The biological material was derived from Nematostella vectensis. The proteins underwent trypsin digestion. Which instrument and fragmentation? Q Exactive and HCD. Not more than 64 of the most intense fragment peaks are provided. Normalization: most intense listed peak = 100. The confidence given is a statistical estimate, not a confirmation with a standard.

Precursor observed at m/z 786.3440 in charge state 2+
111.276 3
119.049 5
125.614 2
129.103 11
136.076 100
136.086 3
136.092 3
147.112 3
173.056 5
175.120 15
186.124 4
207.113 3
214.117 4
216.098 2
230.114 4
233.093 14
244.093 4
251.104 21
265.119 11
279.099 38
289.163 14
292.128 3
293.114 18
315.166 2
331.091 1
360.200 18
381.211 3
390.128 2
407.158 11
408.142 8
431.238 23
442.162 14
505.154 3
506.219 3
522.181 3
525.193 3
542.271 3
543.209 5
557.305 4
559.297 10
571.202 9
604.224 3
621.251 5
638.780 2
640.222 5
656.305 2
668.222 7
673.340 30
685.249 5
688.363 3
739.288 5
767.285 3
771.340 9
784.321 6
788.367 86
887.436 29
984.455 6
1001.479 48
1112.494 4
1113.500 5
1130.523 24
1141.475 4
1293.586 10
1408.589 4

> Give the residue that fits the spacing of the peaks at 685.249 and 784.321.
A residue mass of 99.068, that of valine (V), matches the observed gap of 99.072.

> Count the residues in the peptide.
Residues: 13.

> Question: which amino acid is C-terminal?
Arginine, symbol R.

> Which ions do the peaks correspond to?
175.120 [y_1+ +R], 289.163 [y_2+ +N], 360.200 [y_3+ +A], 431.238 [y_4+ +A], 559.297 [y_5+ +Q], 673.340 [y_6+ +N], 788.367 [y_7+ +D], 887.436 [y_8+ +V], 1001.479 [y_9+ +N], 1130.523 [y_10+ +E], 1293.586 [y_11+ +Y], 279.099 [b_2+ +YD], 442.162 [b_3+ +Y], 571.202 [b_4+ +E], 685.249 [b_5+ +N], 784.321 [b_6+ +V], 542.271 [y_5-NH3+], 771.340 [y_7-NH3+], 984.455 [y_9-NH3+], 1113.500 [y_10-NH3+], 638.780 [y_11-NH3++], 668.222 [b_5-NH3+], 767.285 [b_6-NH3+], 251.104 [a_2+], 543.209 [a_4+], 186.124 [NV-CO internal], 214.117 [NV internal], 216.098 [EN-CO internal], 244.093 [EN internal], 265.119 [YE-CO internal], 293.114 [YE internal], 390.128 [DYE-H2O internal], 407.158 [YEN internal], 408.142 [DYE internal], 522.181 [DYEN internal], 136.076 [imm Y]

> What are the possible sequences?
YDYENVDNQAANR
Reliability: very high, 99%
Other candidates: none found

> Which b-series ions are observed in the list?
b2, b3, b4, b5 and b6.

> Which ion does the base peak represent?
m/z 136.076, ion imm Y, the immonium ion of tyrosine.